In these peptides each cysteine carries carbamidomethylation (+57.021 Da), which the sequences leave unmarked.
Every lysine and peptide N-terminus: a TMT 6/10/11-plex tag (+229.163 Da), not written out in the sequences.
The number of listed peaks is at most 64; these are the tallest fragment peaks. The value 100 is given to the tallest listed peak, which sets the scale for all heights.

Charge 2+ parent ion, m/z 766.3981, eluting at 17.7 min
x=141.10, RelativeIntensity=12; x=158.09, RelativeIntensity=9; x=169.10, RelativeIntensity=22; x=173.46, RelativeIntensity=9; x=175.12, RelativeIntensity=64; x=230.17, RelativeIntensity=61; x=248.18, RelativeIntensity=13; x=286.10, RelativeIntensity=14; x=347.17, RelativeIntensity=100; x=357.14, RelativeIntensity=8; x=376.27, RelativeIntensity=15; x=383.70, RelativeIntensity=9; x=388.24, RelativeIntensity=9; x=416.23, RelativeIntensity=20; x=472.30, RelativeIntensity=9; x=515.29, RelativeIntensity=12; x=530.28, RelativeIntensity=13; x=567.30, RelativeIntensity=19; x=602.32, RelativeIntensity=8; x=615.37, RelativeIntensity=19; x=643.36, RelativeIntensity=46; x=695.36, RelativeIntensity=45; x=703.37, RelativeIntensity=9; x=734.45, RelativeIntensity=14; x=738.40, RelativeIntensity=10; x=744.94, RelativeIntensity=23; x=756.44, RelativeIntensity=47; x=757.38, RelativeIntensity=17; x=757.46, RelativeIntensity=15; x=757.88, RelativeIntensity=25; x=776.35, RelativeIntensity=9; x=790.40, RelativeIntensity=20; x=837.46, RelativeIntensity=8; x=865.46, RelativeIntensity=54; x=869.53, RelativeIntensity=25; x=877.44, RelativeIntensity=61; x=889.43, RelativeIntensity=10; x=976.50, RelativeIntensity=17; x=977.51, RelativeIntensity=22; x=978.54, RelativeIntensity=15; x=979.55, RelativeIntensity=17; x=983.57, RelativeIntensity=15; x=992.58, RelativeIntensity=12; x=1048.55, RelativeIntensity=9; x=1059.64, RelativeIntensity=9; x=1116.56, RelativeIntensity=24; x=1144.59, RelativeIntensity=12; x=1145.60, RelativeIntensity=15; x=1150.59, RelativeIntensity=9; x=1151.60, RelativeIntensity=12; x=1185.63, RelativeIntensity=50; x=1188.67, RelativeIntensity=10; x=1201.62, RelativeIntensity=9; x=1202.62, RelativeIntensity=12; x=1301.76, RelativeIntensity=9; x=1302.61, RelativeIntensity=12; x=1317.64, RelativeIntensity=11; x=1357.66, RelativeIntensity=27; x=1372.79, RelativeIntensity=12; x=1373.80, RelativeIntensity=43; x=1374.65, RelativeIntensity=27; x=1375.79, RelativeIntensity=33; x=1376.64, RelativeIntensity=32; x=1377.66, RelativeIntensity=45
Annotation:
175.12,y1
347.17,y3
776.35,y7
889.43,y8
1116.56,y11
416.23,b2
530.28,b4
643.36,b5
756.44,b6
869.53,b7
983.57,b8
1185.63,b10
1357.66,b12
158.09,y1-NH3
388.24,a2
615.37,a5
757.88,p-NH3^2
230.17,intact tag
Proposed sequence: GEGGILLNSDGDR (confident, 99%)
Modifications: only the fixed ones; Molecular formula: C60[13C]4H107N18[15N]O24; Calculated mass: 1530.7841 Da; Intensity explained: 41%; Bonds covered: 8 of 12; Taxon: Chaetomium thermophilum; Residues the ladder does not order: G1-E2, S9-D10, G11-D12

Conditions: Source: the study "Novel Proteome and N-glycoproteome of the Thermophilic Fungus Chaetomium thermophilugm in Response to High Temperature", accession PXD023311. The sample was taken from Thermochaetoides thermophila. Conditions of this sample: strain: CGMCC 3.17990; material: mycelium; medium: CCM medium; time: 3 days growth; temperature: 30, 50 and 55 °C mixed in one TMT set; fraction: 3. Digestion: trypsin. Mass spectrometer Q Exactive Plus, fragmentation HCD.